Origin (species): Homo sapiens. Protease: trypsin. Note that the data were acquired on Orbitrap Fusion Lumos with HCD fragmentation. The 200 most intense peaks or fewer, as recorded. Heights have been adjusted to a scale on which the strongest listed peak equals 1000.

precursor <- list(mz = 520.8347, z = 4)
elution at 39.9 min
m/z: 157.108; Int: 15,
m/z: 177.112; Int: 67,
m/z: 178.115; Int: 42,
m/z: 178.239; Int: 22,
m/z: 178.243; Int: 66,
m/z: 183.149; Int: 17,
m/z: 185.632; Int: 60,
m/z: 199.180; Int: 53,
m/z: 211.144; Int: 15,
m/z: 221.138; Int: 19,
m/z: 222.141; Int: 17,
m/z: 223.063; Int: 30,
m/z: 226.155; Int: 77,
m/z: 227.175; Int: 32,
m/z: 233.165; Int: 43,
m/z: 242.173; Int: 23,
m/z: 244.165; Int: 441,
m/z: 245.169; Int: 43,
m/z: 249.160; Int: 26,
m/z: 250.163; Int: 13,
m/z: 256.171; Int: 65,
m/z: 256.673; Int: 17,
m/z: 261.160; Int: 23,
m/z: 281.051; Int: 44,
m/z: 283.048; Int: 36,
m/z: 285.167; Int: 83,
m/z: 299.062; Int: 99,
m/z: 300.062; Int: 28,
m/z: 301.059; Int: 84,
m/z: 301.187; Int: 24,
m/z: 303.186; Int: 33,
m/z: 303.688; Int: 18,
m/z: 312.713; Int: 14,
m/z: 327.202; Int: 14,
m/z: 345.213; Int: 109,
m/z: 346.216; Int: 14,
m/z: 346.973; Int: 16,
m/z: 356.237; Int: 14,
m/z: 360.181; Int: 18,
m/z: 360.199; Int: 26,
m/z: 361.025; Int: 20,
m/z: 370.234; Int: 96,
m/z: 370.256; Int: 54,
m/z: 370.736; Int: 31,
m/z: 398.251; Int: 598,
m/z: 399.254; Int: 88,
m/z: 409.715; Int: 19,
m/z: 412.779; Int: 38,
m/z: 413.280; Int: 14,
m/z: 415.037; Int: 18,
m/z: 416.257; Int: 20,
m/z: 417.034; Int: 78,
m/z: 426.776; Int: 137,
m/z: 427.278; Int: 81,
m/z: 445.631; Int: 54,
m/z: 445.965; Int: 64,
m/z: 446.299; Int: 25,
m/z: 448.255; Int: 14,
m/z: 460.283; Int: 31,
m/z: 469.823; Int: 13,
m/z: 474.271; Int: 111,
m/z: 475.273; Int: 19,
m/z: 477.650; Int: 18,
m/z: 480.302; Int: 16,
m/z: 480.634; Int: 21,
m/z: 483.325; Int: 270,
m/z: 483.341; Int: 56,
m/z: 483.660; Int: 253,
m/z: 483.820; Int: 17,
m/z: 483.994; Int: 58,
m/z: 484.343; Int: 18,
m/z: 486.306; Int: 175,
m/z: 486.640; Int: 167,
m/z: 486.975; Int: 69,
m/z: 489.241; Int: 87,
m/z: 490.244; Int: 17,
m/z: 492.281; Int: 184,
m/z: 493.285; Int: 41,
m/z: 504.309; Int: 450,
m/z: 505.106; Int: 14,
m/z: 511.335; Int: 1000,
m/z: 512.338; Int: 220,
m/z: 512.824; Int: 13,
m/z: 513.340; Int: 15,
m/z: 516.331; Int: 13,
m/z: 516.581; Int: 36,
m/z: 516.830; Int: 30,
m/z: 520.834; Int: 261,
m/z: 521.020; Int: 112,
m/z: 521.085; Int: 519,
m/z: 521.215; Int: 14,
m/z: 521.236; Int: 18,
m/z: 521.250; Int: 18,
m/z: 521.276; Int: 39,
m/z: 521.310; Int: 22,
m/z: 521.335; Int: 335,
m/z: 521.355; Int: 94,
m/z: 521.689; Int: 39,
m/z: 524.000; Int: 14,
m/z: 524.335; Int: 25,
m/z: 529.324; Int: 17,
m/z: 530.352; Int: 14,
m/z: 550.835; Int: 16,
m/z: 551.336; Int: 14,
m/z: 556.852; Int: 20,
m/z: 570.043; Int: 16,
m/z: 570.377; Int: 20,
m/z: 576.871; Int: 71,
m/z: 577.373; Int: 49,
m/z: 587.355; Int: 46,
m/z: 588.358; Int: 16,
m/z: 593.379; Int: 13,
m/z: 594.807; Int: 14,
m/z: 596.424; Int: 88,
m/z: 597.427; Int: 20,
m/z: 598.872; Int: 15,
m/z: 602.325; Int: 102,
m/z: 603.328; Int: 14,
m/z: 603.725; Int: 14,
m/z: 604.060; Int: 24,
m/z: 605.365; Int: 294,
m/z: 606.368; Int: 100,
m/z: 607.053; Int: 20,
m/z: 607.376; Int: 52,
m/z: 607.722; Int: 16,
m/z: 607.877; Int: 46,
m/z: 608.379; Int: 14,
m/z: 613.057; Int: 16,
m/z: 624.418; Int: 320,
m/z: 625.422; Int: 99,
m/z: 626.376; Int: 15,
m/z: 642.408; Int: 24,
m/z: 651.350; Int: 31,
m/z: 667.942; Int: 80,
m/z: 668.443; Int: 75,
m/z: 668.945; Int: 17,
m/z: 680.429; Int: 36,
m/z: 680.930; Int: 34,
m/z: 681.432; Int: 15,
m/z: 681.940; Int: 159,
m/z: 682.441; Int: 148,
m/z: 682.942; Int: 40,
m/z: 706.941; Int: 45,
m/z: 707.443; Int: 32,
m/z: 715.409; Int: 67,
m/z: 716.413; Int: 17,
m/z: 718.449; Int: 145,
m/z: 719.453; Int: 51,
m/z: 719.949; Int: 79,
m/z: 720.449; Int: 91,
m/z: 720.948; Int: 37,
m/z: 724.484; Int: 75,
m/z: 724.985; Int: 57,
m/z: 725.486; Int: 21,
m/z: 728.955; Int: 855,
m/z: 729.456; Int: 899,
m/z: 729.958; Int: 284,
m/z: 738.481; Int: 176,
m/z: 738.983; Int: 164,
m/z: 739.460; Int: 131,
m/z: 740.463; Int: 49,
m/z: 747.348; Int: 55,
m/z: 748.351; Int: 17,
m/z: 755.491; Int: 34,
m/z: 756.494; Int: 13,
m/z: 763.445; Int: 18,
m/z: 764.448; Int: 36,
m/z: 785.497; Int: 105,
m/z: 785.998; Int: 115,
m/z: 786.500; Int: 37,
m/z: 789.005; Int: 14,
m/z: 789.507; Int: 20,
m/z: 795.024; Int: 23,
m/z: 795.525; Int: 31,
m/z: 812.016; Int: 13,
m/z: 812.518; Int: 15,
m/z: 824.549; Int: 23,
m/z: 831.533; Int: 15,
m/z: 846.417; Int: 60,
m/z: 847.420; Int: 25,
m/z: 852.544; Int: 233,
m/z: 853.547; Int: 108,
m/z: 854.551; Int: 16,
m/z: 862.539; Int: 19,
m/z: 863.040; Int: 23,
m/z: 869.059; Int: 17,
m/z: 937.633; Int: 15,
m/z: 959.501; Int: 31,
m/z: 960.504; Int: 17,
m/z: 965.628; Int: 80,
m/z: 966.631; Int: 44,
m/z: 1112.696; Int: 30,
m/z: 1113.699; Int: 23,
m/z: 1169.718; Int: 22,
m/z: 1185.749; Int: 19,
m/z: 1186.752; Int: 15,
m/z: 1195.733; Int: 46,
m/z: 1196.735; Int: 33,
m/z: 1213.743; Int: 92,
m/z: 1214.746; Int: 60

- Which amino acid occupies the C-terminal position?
  Lysine, written K.

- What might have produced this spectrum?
  RQILLPFRKPLIIFTPK
ID confidence: very high

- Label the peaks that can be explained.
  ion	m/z
int. LP-CO	183.149
int. IL-CO	199.180
int. LP	211.144
y2-H2O	226.155
int. IL	227.175
int. IF-CO	233.165
y2	244.165
y2 iso1	245.169
b4(2+)	256.171
b4(2+) iso1	256.673
int. IF	261.160
b2	285.167
y5(2+)	303.186
y5(2+) iso1	303.688
b5(2+)	312.713
y3-H2O	327.202
y3	345.213
y3 iso1	346.216
a3	370.256
b3	398.251
b3 iso1	399.254
y4-H2O	474.271
y4-H2O iso1	475.273
a4	483.341
y12(3+)	486.306
y12(3+) iso1	486.640
y12(3+) iso2	486.975
y4	492.281
y4 iso1	493.285
b8-NH3(2+)	504.309
b4	511.335
b4 iso1	512.338
b8(2+)	512.824
b4 iso2	513.340
prec-H2O(4+)	516.331
prec-NH3(4+)	516.581
prec-NH3(4+) iso1	516.830
prec(4+)	520.834
prec(4+) iso1	521.085
y13(3+)	524.000
y13(3+) iso1	524.335
int. PFRK	529.324
b13(3+)	530.352
b9(2+)	576.871
b9(2+) iso1	577.373
y5-H2O	587.355
y5-H2O iso1	588.358
a5	596.424
a5 iso1	597.427
y5	605.365
y5 iso1	606.368
y5 iso2	607.376
y5 iso3	608.379
b15(3+)	613.057
b5	624.418
b5 iso1	625.422
int. PFRKP	626.376
y11(2+)	680.429
y11(2+) iso1	680.930
y11(2+) iso2	681.432
b11(2+)	681.940
b11(2+) iso1	682.441
b11(2+) iso2	682.942
y6	718.449
y6 iso1	719.453
y12-H2O(2+)	719.949
y12-H2O(2+) iso1	720.449
y12-H2O(2+) iso2	720.948
y12(2+)	728.955
y12(2+) iso1	729.456
y12(2+) iso2	729.958
b12(2+)	738.481
b12(2+) iso1	738.983
int. PFRKPL	739.460
int. PFRKPL iso1	740.463
y13(2+)	785.497
y13(2+) iso1	785.998
y13(2+) iso2	786.500
b13(2+)	795.024
b13(2+) iso1	795.525
y7	831.533

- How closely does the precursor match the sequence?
  Error in ppm: +0.6 (calculated m/z 520.8344).

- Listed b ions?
  b2, b3, b4, b5, b8, b9, b11, b12, b13 and b15.

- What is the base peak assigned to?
  m/z 511.335 corresponds to b4, i.e. the first 4 residues (RQIL), charge 1+.

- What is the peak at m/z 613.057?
  The ion b15(3+) gives the peak at m/z 613.057; it corresponds to the first 15 residues (RQILLPFRKPLIIFT), charge 3+.